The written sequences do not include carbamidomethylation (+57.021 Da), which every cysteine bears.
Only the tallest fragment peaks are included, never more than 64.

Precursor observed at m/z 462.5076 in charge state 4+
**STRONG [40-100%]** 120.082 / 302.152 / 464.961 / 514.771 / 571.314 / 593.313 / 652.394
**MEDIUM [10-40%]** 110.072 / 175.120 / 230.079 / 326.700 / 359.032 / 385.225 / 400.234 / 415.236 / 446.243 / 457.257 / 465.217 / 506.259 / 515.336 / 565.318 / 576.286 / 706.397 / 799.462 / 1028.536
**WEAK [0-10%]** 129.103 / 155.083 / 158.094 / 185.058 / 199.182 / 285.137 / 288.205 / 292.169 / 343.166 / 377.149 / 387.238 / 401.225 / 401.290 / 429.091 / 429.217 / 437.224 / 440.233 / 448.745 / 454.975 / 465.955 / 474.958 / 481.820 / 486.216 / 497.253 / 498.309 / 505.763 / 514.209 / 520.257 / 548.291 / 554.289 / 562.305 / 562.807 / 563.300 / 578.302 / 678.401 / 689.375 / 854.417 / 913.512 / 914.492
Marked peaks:
imm(H)	110.07
imm(F)	120.08
int. PG	155.08
y1-NH3	158.09
y1	175.12
int. N[+0.9840]N	230.08
int. FH	285.14
y2	288.21
b2	292.17
int. PGF	302.15
y5++	326.70
int. LN[+0.9840]N	343.17
int. N[+0.9840]NF	377.15
y6++	400.23
y3	401.29
int. PGFL	415.24
b4-NH3	429.22
b4	446.24
y7-NH3++	448.75
y7++	457.26
int. YPGF	465.22
y4-NH3	498.31
y8-NH3++	506.26
int. N[+0.9840]NFH	514.21
y8++	514.77
y4	515.34
a5	565.32
y9++	571.31
b5-NH3	576.29
b5	593.31
y5	652.39
a6	678.40
b6-NH3	689.38
b6	706.40
y6	799.46
y7	913.51
y8	1028.54
Potential peptides: {"KYPGFLLN[+0.9840]NFHNLLR": "90%", "KYPGFLLNN[+0.9840]FHNLLR": "10%"}
The doubt is over which residue is modified.
Modified residues: deamidation on N8
Molecular formula: C88H131N23O21
Theoretical neutral mass: 1845.9890 Da
Precursor mass error: +6.7 ppm
From protein: Short transient receptor potential channel 4-associated protein (TRPC4AP, Q8TEL6)
Neutral mass: 1846.001 Da
Stretches of unproven order: K1-Y2, P3-G4

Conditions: This sample is of Homo sapiens origin. Enzyme: trypsin. MS/MS fragmentation: HCD.